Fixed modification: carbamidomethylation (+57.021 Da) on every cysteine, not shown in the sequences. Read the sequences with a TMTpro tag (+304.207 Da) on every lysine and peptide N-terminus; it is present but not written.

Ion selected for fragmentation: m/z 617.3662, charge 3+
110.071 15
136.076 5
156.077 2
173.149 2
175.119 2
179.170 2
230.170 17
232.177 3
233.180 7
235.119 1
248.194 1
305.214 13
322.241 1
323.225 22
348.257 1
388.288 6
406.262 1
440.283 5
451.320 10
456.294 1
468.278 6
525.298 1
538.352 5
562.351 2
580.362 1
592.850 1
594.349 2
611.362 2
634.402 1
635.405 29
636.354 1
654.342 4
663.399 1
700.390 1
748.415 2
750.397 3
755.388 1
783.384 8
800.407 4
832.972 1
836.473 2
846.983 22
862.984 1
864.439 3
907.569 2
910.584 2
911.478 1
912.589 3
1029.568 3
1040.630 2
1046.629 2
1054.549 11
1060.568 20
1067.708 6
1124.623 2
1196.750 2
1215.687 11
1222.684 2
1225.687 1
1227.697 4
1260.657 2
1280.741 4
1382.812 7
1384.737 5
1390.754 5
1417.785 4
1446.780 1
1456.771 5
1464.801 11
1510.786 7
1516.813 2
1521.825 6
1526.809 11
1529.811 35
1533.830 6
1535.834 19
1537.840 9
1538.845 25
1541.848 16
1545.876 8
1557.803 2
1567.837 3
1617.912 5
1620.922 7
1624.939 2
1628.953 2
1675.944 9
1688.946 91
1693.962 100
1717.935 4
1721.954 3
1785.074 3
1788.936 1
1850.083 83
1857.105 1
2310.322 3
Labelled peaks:
451.32 y1 +K
538.35 y2 +S
635.41 y3 +P
1067.71 y4 +K
1196.75 y5 +E
663.40 y6^2 +E
1382.81 y7 +G
468.28 b1 +Y
525.30 b2 +G
654.34 b3 +E
783.38 b4 +E
1215.69 b5 +K
700.39 b7^2 +PS
440.28 a1
755.39 a4
611.36 precursor-H2O^3
1850.08 precursor
136.08 Imm-Y
305.21 cleaved tag
Top hit: YGEEKPSK
Chance of being right: 0.90
Modifications: only the fixed ones
Chemical formula: C65[13C]21H139N13[15N]6O24
Error: +0.0 ppm
Share of listed intensity explained: 25%
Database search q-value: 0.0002
Protein match: Thiosulfate sulfurtransferase like domain containing 3 (Tstd3, A0ABK0LHM8)
Position in protein: 100-107
Observed mass: 1849.077 Da

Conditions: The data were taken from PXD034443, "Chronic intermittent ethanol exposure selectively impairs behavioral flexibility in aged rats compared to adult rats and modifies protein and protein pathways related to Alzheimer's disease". In terms of species, the sample is from Rattus norvegicus. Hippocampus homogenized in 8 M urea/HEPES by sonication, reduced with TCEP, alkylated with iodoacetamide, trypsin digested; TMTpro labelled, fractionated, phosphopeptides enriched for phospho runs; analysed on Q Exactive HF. Conditions of this sample: material: hippocampus; time: young adult (8 weeks old at start); tmt mix: ethanol gavage and water gavage rats; fraction: 6. Cleaved with trypsin. MS instrument: Q Exactive HF.